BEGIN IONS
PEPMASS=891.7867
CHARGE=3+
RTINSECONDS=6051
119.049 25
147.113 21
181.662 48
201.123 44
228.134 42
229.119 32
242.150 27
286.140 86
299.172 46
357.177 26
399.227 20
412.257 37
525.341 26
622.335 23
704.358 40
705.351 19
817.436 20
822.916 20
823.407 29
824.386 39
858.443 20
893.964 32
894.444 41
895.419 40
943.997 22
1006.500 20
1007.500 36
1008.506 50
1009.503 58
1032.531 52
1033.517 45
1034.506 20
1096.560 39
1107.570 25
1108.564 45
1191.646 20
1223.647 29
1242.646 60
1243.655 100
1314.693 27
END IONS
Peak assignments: 147.113 -> y1 +K, 704.358 -> y7, 817.436 -> y8 +L, 1032.531 -> y11 +GGT, 228.134 -> b3 +GAV, 299.172 -> b4 +A, 412.257 -> b5 +L, 525.341 -> b6 +I
ID: GAVALIIADNIDEQAM(ox)GGTLGANTDVK
Confidence: strong, 90%
Runners-up: none
PTMs: oxidation on M16; Intensity explained: 20%; Bond coverage: 8 of 26; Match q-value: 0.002; Protein's organism: Mycobacterium tuberculosis

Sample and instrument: The specimen is from Mycobacterium tuberculosis H37Rv. The digestion used trypsin. Data were collected on Orbitrap Eclipse.